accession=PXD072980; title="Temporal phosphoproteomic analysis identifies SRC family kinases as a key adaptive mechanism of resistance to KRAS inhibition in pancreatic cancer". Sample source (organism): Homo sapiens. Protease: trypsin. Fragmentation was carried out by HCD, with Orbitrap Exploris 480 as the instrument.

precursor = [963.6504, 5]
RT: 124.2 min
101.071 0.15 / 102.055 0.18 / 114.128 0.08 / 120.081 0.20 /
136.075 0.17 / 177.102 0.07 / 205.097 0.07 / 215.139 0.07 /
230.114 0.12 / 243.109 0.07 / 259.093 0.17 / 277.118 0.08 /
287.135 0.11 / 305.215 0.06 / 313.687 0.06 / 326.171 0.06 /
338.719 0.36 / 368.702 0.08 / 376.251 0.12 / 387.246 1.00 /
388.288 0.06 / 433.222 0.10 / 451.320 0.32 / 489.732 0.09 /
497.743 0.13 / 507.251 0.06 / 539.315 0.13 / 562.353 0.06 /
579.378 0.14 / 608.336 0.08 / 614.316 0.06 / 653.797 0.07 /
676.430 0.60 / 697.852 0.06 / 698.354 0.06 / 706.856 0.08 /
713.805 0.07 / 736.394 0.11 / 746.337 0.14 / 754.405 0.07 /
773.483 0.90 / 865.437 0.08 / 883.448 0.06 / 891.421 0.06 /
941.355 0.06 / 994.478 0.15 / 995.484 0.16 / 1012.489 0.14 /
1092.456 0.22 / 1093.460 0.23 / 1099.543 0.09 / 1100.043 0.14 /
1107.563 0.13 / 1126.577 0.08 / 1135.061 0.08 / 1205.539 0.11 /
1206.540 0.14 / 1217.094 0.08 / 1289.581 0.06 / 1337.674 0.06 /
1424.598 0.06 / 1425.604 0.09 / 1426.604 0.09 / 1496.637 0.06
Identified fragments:
m/z 451.320: y_1
m/z 579.378: y_2
m/z 676.430: y_3
m/z 338.719: y_3++
m/z 773.483: y_4
m/z 387.246: y_4++
m/z 376.251: b_1
m/z 539.315: b_2
m/z 1092.456: b_6
m/z 1205.539: b_7
m/z 562.353: y_2-NH3
m/z 608.336: b_3-H3PO4
m/z 736.394: b_4-H3PO4
m/z 865.437: b_5-H3PO4
m/z 994.478: b_6-H3PO4
m/z 1107.563: b_7-H3PO4
m/z 177.102: int. GF-CO
m/z 205.097: int. GF
m/z 215.139: int. IT
m/z 230.114: int. TQ
m/z 243.109: int. QN
m/z 259.093: int. EE
m/z 277.118: int. FE
m/z 287.135: int. TQG
m/z 101.071: imm. Q
m/z 102.055: imm. E
m/z 120.081: imm. F
m/z 136.075: imm. Y
m/z 305.215: intact tag
m/z 995.484: b_6-H3PO4 isotope
m/z 1093.460: b_6 isotope
m/z 1206.540: b_7 isotope
Proposed sequence: (+304.21)-AYS(+79.97)QEEITQGFEETGDTLYAPY(+79.97)STHFQLQNQPPQK(+304.21) - 40% / (+304.21)-AYS(+79.97)QEEITQGFEETGDTLY(+79.97)APYSTHFQLQNQPPQK(+304.21) - 35% / something unlisted - 25%
These differ only in where the modification sits.
Observed mass: 4813.216 Da